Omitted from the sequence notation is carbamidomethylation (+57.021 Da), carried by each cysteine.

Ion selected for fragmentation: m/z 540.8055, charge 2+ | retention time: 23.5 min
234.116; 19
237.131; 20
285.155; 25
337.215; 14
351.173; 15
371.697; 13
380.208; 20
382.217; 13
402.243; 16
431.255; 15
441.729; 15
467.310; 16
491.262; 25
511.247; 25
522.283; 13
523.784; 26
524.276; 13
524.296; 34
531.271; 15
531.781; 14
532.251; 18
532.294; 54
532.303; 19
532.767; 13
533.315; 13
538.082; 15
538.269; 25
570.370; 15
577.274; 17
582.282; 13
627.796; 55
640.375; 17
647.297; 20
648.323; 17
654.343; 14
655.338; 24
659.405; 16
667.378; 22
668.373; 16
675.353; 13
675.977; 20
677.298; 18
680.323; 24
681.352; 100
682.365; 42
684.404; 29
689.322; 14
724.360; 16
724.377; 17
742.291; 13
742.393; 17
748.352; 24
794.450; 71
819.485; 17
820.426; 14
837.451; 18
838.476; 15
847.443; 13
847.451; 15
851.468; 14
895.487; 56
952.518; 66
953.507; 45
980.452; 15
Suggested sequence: KGTIGINYSK, 0.99
Elemental formula: C48H81N13O15
Theoretical neutral mass: 1079.5975 Da
Matched intensity: 32%
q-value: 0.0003
From protein: Membrane dipeptidase (NEF87_000274, A0ABY6HKE1)
Position in protein: 218-227
Protein's organism: Candidatus Lokiarchaeum
Precursor neutral mass: 1079.596 Da
Ions assigned: internal-GIN 285.155, y4 511.247, precursor-NH3++ 532.294, b6 570.370, b7-NH3 667.378, y6 681.352, b7 684.404, y7 794.450, b8 847.451, y8 895.487, y9 952.518

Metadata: The sample was obtained from Candidatus Lokiarchaeum ossiferum. Experimental condition: material: formaldehyde-crosslinked cell lysate; treatment: anti-Lokiactin antibody pull-down; extract: immunoprecipitation, on-bead digest. Enzyme used for proteolysis: trypsin. Acquisition instrument: timsTOF HT.